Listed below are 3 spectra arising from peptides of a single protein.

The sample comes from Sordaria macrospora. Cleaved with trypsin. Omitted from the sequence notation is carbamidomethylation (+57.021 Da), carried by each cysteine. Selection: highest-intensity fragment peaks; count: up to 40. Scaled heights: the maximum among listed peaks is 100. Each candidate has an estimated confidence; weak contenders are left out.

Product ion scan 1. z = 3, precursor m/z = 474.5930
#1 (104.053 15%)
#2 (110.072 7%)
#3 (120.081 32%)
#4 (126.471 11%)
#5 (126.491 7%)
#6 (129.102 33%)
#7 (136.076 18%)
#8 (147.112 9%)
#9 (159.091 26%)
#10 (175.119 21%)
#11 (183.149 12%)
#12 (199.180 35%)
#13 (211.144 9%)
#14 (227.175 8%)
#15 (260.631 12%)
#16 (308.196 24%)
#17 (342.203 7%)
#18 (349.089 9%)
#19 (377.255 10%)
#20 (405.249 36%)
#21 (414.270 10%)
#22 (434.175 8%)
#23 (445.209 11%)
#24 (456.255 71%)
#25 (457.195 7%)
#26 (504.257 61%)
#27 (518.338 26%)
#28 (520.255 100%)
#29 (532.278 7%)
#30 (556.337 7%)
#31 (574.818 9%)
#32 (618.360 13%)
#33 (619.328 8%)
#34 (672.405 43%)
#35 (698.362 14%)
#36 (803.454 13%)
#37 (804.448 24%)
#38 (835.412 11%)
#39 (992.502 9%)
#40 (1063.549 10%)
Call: LPPPIPGMVPM[+15.9949]TR (prob. 98%)
Fragment assignments: Imm-M 104.053, y1+ 175.119, a2+ 183.149, b2+ 211.144, y4++ 260.631, b3+ 308.196, a4+ 377.255, b4+ 405.249, internal VPM[+15.9949]T 445.209, y4-CH4SO+ 456.255, b5+ 518.338, y4+ 520.255, y5+ 619.328, b7+ 672.405, b8+ 803.454

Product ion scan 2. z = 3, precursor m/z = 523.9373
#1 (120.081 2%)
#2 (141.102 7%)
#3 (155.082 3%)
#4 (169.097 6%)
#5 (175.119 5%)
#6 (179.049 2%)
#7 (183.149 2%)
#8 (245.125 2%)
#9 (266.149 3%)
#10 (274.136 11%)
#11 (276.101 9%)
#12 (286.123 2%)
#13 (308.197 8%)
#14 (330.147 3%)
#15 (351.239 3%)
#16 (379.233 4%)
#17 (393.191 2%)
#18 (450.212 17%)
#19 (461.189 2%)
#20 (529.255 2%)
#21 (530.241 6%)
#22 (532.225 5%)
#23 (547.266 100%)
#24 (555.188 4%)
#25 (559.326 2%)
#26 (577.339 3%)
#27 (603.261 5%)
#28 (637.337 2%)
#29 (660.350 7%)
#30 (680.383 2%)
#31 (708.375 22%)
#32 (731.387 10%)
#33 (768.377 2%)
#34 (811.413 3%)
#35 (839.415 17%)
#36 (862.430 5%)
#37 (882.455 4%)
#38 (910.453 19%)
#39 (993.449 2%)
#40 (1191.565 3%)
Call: APPIPTMMALPGMSR (prob. 99%)
Fragment assignments: a2+ 141.102, internal PG 155.082, b2+ 169.097, y1+ 175.119, y2-NH3+ 245.125, b3+ 266.149, y5++ 274.136, internal GMS 276.101, internal PGM 286.123, internal PPI 308.197, internal PTM 330.147, a4+ 351.239, b4+ 379.233, y3+ 393.191, y4+ 450.212, internal PTMM 461.189, y5-H2O+ 529.255, y5-NH3+ 530.241, internal PTMMA 532.225, y5+ 547.266, b6-H2O+ 559.326, b6+ 577.339, internal PPIPTM 637.337, y6+ 660.350, a7+ 680.383, b7+ 708.375, y7+ 731.387, b8+ 839.415, y8+ 862.430, a9+ 882.455, b9+ 910.453, y11+ 1191.565

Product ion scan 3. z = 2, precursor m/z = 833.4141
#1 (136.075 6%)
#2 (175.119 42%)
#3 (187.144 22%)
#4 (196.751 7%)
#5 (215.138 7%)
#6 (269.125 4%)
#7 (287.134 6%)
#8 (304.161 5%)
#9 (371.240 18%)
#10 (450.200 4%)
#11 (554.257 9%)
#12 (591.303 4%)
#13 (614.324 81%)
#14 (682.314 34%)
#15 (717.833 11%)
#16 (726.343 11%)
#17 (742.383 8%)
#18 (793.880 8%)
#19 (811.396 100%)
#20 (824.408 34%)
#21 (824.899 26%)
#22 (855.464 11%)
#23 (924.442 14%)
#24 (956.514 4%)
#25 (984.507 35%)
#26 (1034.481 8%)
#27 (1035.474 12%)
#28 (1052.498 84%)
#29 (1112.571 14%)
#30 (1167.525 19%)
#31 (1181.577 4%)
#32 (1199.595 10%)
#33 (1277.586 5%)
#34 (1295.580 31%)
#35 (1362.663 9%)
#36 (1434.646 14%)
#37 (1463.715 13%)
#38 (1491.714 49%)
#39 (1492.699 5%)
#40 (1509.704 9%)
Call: TLRQDQLEQSYER (prob. 99%)
Fragment assignments: Imm-Y 136.075, y1+ 175.119, a2+ 187.144, b2+ 215.138, y2-NH3+ 287.134, y2+ 304.161, b3+ 371.240, y3-NH3+ 450.200, y4+ 554.257, b10-H2O++ 591.303, b5+ 614.324, y5+ 682.314, y11-NH3++ 717.833, y11++ 726.343, b6+ 742.383, precursor-H2O++ 824.408, precursor-NH3++ 824.899, b7+ 855.464, y7+ 924.442, a8+ 956.514, b8+ 984.507, y8-H2O+ 1034.481, y8-NH3+ 1035.474, y8+ 1052.498, b9+ 1112.571, y9+ 1167.525, b10-H2O+ 1181.577, b10+ 1199.595, y10-H2O+ 1277.586, y10+ 1295.580, b11+ 1362.663, y11-NH3+ 1434.646, a12+ 1463.715, b12+ 1491.714

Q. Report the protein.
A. SH3 domain-containing protein (SMACR_07376, A0A8S8ZRZ9).

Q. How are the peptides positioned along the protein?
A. APPIPTMMALPGMSR (503-517), LPPPIPGMVPMTR (705-717), TLRQDQLEQSYER (1014-1026).

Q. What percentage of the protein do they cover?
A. The peptides include 41 of the 1181 residues of the protein (3%).